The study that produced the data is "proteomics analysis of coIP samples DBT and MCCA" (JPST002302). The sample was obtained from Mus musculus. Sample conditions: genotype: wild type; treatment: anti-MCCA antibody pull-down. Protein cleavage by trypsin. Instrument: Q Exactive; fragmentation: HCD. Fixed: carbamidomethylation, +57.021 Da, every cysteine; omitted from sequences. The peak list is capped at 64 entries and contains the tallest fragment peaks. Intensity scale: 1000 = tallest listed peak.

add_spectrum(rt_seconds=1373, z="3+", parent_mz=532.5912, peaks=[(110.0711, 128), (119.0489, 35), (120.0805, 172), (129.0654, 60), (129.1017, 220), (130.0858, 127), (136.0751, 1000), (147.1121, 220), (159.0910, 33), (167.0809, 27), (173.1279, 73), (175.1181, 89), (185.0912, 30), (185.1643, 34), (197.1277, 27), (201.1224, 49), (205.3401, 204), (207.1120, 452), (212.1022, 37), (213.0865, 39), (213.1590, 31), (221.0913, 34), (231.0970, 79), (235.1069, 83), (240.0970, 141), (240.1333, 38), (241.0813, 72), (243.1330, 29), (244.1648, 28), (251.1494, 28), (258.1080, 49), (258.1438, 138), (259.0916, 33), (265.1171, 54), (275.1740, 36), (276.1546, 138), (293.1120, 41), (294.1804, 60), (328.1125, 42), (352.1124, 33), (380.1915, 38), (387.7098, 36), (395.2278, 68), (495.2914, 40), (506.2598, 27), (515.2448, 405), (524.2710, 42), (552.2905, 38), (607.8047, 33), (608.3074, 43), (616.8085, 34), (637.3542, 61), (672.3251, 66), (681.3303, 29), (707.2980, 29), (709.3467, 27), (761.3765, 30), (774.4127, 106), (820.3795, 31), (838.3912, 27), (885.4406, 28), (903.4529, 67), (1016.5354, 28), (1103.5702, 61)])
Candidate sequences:
  AYEESLEHLETFK (0.99)
PTMs: none
Molecular formula: C72H106N16O25
Fragment matches: 110.07 -> Imm-H, 120.08 -> Imm-F, 129.10 -> y1-H2O, 130.09 -> y1-NH3, 136.08 -> Imm-Y, 147.11 -> y1, 173.13 -> int(SL-CO), 201.12 -> int(SL), 207.11 -> a2, 213.09 -> int(ET-H2O), 231.10 -> int(ET), 235.11 -> b2, 241.08 -> int(EE-H2O), 243.13 -> int(LE), 251.15 -> int(HL), 259.09 -> int(EE), 265.12 -> int(YE-CO), 293.11 -> int(YE), 294.18 -> y2, 380.19 -> int(LEH), 387.71 -> y6^2, 395.23 -> y3, 506.26 -> y4-H2O, 524.27 -> y4, 552.29 -> y9^2, 607.80 -> y10-H2O^2, 608.31 -> y10-H2O^2+i, 616.81 -> y10^2, 637.35 -> y5, 672.33 -> y11-H2O^2, 681.33 -> y11^2, 774.41 -> y6, 885.44 -> y7-H2O, 903.45 -> y7, 1016.54 -> y8, 1103.57 -> y9